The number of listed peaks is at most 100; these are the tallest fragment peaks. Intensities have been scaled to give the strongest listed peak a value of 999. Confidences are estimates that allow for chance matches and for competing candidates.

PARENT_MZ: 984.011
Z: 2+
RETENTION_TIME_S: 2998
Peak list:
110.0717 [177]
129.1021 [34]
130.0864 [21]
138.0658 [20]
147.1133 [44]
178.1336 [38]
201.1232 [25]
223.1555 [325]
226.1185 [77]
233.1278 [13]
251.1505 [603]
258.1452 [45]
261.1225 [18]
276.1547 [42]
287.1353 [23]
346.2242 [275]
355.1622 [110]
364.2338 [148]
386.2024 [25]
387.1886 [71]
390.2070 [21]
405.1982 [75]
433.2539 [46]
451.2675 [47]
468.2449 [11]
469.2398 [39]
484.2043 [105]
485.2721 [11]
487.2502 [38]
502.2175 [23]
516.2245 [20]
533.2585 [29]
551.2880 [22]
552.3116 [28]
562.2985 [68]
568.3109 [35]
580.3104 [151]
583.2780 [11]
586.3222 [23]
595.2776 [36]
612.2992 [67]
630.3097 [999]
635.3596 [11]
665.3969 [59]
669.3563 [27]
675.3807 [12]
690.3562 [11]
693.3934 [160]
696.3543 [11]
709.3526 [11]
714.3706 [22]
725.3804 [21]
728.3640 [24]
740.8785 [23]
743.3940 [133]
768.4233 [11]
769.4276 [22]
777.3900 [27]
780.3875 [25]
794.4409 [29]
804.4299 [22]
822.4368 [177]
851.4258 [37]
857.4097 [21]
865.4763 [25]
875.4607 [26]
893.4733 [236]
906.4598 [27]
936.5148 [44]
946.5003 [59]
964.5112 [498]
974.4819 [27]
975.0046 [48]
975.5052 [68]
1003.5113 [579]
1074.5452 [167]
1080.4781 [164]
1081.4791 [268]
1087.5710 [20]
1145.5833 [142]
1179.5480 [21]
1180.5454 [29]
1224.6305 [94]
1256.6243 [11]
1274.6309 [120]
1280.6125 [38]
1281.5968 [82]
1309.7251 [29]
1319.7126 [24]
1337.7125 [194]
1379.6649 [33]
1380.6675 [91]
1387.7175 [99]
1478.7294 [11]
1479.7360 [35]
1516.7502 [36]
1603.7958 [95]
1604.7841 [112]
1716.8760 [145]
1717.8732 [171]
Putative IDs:
#1 HLLSELEAAPYLPQEEK: high, 99%
Modifications: none; Monoisotopic mass: 1966.0048 Da; Backbone bonds with an ion: 15 of 16; From protein: General transcription factor 3C polypeptide 2 (GTF3C2, Q8WUA4); Residues: 338-354; Taxon: Homo sapiens; Residues whose order the peaks leave open: H1-L2
Explained peaks: 110.0717 [imm H] | 129.1021 [y1-H2O] | 130.0864 [y1-NH3] | 147.1133 [y1] | 201.1232 [LS internal] | 223.1555 [a2] | 226.1185 [PQ internal] | 233.1278 [PY-CO internal] | 251.1505 [b2] | 258.1452 [y2-H2O] | 261.1225 [PY internal] | 276.1547 [y2] | 346.2242 [b3-H2O] | 355.1622 [PQE internal] | 364.2338 [b3] | 387.1886 [y3-H2O] | 405.1982 [y3] | 433.2539 [b4-H2O] | 451.2675 [b4] | 468.2449 [LPQE internal] | 484.2043 [PQEE internal] | 516.2245 [y4-NH3] | 533.2585 [y4] | 552.3116 [a5] | 562.2985 [b5-H2O] | 580.3104 [b5] | 612.2992 [y5-H2O] | 630.3097 [y5] | 665.3969 [a6] | 669.3563 [b12++] | 675.3807 [b6-H2O] | 693.3934 [b6] | 725.3804 [y6-H2O] | 728.3640 [PYLPQE internal] | 743.3940 [y6] | 794.4409 [a7] | 804.4299 [b7-H2O] | 822.4368 [b7] | 865.4763 [a8] | 875.4607 [b8-H2O] | 893.4733 [b8] | 906.4598 [y7] | 936.5148 [a9] | 946.5003 [b9-H2O] | 964.5112 [b9] | 975.0046 [precursor-H2O++] | 975.5052 [precursor-NH3++] | 1003.5113 [y8] | 1074.5452 [y9] | 1145.5833 [y10] | 1224.6305 [b11] | 1256.6243 [y11-H2O] | 1274.6309 [y11] | 1309.7251 [a12] | 1319.7126 [b12-H2O] | 1337.7125 [b12] | 1387.7175 [y12] | 1516.7502 [y13] | 1603.7958 [y14] | 1716.8760 [y15] | 1717.8732 [y15 isotope]

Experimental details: Organism: Homo sapiens. These are HCD spectra.